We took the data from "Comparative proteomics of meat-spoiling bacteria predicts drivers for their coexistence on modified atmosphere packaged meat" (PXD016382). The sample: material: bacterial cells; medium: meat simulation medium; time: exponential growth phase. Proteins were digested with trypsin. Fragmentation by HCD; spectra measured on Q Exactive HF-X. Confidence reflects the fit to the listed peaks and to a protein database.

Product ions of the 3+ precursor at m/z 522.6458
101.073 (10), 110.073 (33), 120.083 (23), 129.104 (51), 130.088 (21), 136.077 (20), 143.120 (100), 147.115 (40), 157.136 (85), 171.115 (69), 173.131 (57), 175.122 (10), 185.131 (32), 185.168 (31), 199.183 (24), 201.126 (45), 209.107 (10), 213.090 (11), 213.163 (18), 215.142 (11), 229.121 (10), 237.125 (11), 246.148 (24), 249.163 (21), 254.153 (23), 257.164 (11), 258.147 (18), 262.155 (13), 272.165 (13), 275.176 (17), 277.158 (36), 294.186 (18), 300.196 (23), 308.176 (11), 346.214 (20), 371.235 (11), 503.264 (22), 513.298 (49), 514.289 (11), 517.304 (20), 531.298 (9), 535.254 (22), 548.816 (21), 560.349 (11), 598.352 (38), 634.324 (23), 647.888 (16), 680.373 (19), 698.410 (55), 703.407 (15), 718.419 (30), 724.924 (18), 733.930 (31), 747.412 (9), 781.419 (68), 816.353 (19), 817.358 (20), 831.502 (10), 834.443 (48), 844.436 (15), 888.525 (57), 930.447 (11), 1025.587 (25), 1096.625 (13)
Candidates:
- VATVVAHGISATLAQK 0.99
Mods: none | Molecular formula: C69H120N20O21 | Calculated monoisotopic mass: 1564.8937 Da | Cleavages seen: 13 of 15 | Protein: Phosphoribosylamine--glycine ligase (purD, A0AB35FZ96) | Protein positions: 372-387 | Taxon: Leuconostoc gelidum
Fragment matches: [(147.115, "y1"), (275.176, "y2"), (346.214, "y3"), (560.349, "y5"), (718.419, "y7"), (831.502, "y8"), (888.525, "y9"), (1025.587, "y10"), (513.298, "y10²⁺"), (1096.625, "y11"), (548.816, "y11²⁺"), (598.352, "y12²⁺"), (647.888, "y13²⁺"), (698.410, "y14²⁺"), (733.930, "y15²⁺"), (171.115, "b2"), (272.165, "b3"), (371.235, "b4"), (129.104, "y1-H2O"), (130.088, "y1-NH3"), (257.164, "y2-H2O"), (258.147, "y2-NH3"), (724.924, "y15-H2O²⁺"), (254.153, "b3-H2O"), (143.120, "a2"), (157.136, "internal LA-CO"), (173.131, "internal TV-CO"), (185.131, "internal LA"), (201.126, "internal TV"), (209.107, "internal AH"), (215.142, "internal TL"), (300.196, "internal TVV"), (308.176, "internal VAH"), (101.073, "Imm-Q"), (110.073, "Imm-H")]